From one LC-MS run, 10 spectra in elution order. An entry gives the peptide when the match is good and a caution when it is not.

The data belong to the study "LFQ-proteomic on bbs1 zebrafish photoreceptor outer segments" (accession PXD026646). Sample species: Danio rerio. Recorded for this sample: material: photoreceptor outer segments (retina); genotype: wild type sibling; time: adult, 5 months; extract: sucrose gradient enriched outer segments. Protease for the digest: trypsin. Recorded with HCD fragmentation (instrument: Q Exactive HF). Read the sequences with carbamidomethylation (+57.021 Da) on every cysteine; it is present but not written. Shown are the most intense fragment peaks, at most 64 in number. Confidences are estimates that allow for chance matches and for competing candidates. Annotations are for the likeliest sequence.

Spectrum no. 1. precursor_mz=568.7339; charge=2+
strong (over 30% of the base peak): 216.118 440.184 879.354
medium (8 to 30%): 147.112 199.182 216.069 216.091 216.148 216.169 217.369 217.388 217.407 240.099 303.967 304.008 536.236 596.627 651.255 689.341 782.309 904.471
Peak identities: y1+ = 147.112, b2-H2O+ = 240.099, y7++ = 440.184, y4+ = 536.236, y5+ = 651.255, y6+ = 782.309, y7+ = 879.354
Match: EQPMDEEMK
Confidence: high, 99%
Not ruled out: -
Modifications: none; Formula: C45H73N11O19S2; Calculated mass: 1135.4526 Da; Precursor error: +0.6 ppm; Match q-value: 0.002; Source protein: Sodium/potassium-transporting ATPase subunit alpha (atp1a3b, Q4KMK4)

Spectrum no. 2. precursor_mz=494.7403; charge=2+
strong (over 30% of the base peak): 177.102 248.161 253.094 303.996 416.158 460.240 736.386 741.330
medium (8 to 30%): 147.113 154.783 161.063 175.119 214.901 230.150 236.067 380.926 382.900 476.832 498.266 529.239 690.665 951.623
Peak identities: y1+ = 147.113, y2-H2O+ = 230.150, y2+ = 248.161, b2+ = 253.094, b3+ = 416.158, y4+ = 460.240, b4+ = 529.239, y6+ = 736.386, b6+ = 741.330
Match: DHYLPDTK
Confidence: high, 99%
Not ruled out: -
Modifications: none; Formula: C44H65N11O15; Calculated mass: 987.4662 Da; Precursor error: -0.1 ppm; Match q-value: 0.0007; Source protein: Catechol O-methyltransferase B (comtb, A4IG53)

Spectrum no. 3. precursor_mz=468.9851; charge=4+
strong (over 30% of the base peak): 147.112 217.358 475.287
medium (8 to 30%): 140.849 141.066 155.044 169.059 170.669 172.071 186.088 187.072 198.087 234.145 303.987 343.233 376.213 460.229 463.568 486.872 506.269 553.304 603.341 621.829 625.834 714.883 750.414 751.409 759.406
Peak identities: y1+ = 147.112, b2-NH3+ = 155.044, b2+ = 172.071, y3+ = 343.233, y10++ = 553.304, y11++ = 621.829, y13++ = 714.883
Match: GNADSSVHPQHGETLPVK
Confidence: fairly high, 90%
Not ruled out: -
Modifications: none; Formula: C79H125N25O28; Calculated mass: 1871.9126 Da; Precursor error: -0.7 ppm; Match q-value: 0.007; Source protein: Choline/ethanolamine transporter flvcr2a (flvcr2a, A0A0R4ILB2)

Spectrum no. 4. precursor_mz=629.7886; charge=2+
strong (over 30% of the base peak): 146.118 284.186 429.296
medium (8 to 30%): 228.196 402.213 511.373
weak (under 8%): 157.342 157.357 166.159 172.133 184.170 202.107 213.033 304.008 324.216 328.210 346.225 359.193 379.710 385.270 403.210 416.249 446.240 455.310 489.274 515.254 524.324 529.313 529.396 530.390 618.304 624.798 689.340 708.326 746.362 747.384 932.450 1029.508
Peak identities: y10++ = 515.254, y6+ = 618.304, y7+ = 689.340, y8+ = 746.362, y9+ = 932.450, y10+ = 1029.508
Match: NDPWGASAESPK
Confidence: fairly high, 90%
Not ruled out: -
Modifications: none; Formula: C54H79N15O20; Calculated mass: 1257.5626 Da; Precursor error: +0.1 ppm; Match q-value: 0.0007; Source protein: Uncharacterized protein isoform X1 (epn1b, A0AC58HZ89)

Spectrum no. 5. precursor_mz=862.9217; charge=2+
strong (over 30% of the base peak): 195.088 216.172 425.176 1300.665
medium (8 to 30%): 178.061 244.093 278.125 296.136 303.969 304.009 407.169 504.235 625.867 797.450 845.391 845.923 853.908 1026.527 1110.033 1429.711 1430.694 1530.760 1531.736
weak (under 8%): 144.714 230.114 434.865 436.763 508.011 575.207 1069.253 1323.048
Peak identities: b2+ = 195.088, b3-H2O+ = 278.125, b3+ = 296.136, b4-H2O+ = 407.169, b4+ = 425.176, precursor-H2O++ = 853.908, y11+ = 1300.665, y12+ = 1429.711, y13+ = 1530.760
Match: GHTEPEEVTEVQEIK
Confidence: low, 60%
Not ruled out: other, low, 40%

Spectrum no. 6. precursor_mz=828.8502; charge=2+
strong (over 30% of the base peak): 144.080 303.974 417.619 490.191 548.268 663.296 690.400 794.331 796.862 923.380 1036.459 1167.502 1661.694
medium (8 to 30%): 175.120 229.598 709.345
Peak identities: b4+ = 490.191, y5+ = 548.268, y6+ = 663.296, y7+ = 794.331, y8+ = 923.380, y9+ = 1036.459, y10+ = 1167.502
Match: LDNM(+15.99)MIEMDGTENK
Confidence: fairly high, 90%
Not ruled out: -
Modifications: oxidation on M4; Formula: C65H109N17O27S3; Calculated mass: 1655.6841 Da; Precursor error: +1.1 ppm; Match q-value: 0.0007; Source protein: phosphopyruvate hydratase (eno2, Q6GQM9)

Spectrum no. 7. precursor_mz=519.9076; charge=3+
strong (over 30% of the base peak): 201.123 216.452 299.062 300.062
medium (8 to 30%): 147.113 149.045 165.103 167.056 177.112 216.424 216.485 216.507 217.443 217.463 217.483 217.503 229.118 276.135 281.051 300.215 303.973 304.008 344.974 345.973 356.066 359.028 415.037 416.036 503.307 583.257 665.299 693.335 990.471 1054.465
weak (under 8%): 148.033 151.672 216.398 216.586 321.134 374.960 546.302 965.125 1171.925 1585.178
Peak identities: y1+ = 147.113, a2+ = 201.123, b2+ = 229.118, y4+ = 546.302, y9-NH3++ = 583.257, y10++ = 665.299, y5+ = 693.335, y8-CH4SO+ = 990.471, y8+ = 1054.465
Match: DIFQDM(+15.99)VM(+15.99)YHVK
Confidence: fairly high, 90%
Not ruled out: -
Modifications: oxidation on M6 and oxidation on M8; Formula: C69H104N16O21S2; Calculated mass: 1556.7003 Da; Precursor error: +0.4 ppm; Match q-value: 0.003; Source protein: Phosphodiesterase (pde6a, Q800E7)

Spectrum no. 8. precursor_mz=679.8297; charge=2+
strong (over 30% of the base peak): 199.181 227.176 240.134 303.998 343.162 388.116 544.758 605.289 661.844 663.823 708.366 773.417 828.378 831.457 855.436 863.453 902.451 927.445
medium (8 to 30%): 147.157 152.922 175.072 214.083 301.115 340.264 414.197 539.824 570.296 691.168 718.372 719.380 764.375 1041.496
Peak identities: b2+ = 175.072, b3-H2O+ = 214.083, b4-H2O+ = 301.115, b5-H2O+ = 414.197, y4+ = 570.296, y6+ = 828.378, y7-CH4SO+ = 863.453, b9+ = 902.451, y7+ = 927.445
Match: SSGSLVEELM(+15.99)YK
Confidence: fairly high, 90%
Not ruled out: -
Modifications: oxidation on M10; Formula: C58H95N13O22S; Calculated mass: 1357.6435 Da; Precursor error: +1.0 ppm; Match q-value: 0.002; Source protein: Electrogenic aspartate/glutamate antiporter SLC25A13, mitochondrial isoform X1 (slc25a13, A0AC58I1A9)

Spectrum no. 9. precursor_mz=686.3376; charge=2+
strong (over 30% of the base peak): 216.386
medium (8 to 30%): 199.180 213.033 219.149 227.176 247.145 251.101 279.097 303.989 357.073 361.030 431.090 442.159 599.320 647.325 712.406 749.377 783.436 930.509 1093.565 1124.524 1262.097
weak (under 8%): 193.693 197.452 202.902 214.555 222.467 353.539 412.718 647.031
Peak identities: a2+ = 251.101, b2+ = 279.097, b3+ = 442.159, y5+ = 599.320, y6+ = 712.406, y7+ = 783.436, y8+ = 930.509, y9+ = 1093.565
Match: DYYFALSHTVR
Confidence: high, 99%
Not ruled out: -
Modifications: none; Formula: C64H90N16O18; Calculated mass: 1370.6619 Da; Precursor error: -0.9 ppm; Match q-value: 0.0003; Source protein: Alpha-1,4 glucan phosphorylase (pygl, Q5RKM9)

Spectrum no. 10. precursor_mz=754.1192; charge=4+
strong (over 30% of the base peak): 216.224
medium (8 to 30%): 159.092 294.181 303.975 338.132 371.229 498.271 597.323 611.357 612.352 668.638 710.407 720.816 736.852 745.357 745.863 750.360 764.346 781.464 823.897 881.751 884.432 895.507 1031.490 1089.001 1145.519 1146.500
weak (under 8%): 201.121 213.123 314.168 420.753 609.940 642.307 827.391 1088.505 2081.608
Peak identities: y2+ = 294.181, b3+ = 371.229, y4+ = 498.271, b5+ = 597.323, y5+ = 611.357, b6+ = 710.407, y7+ = 781.464, y15++ = 823.897, y24+++ = 881.751, y8+ = 895.507, y20++ = 1088.505, y20++ iso1 = 1089.001, b21++ = 1145.519
Match: KIEPELQDDAEVHSHDSSTNGLIGFFK
Confidence: fairly high, 90%
Not ruled out: -
Modifications: none; Formula: C132H201N35O46; Calculated mass: 3012.4465 Da; Precursor error: +0.4 ppm; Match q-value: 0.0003; Source protein: Glucose-6-phosphate isomerase (gpia, A0A8M1PDD1)